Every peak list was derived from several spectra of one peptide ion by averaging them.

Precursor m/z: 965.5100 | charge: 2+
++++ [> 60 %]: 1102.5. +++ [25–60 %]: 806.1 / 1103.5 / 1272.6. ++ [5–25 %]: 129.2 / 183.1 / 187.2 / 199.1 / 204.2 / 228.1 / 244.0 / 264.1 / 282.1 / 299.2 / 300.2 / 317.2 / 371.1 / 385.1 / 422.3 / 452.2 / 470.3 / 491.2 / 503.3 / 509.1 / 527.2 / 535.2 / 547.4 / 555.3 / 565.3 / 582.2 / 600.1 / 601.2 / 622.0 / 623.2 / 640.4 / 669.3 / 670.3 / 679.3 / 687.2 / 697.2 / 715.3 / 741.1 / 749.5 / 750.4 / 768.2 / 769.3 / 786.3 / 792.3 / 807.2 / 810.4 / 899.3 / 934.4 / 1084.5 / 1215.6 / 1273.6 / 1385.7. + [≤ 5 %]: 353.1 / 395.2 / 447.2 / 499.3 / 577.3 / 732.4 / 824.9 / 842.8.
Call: SSAPTTIGIPASDTQSVIGK
Conf.: 99%
Modified residues: none; Molecular formula: C82H140N22O31; Calculated monoisotopic mass: 1929.0055 Da; Bond coverage: 9 of 19; Residues the ladder does not order: S1-T6, P10-A11, S12-D13, T14-Q15, S16-V17, G19-K20
Explained peaks: 204.2 y2, 317.2 y3, 503.3 y5, 732.4 y7, 934.4 y9, 1102.5 y11, 1215.6 y12, 1272.6 y13, 1385.7 y14, 187.2 y2-NH3, 299.2 y3-H2O, 300.2 y3-NH3, 1084.5 y11-H2O, 228.1 b3-H2O, 527.2 b6-H2O, 640.4 b7-H2O, 697.2 b8-H2O, 810.4 b9-H2O, 687.2 a8, 1103.5 y11 isotope, 1273.6 y13 isotope

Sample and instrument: The sample was sourced from Zea mays. Fragmentation was carried out by HCD. Fragment m/z values are accurate only to about 0.5.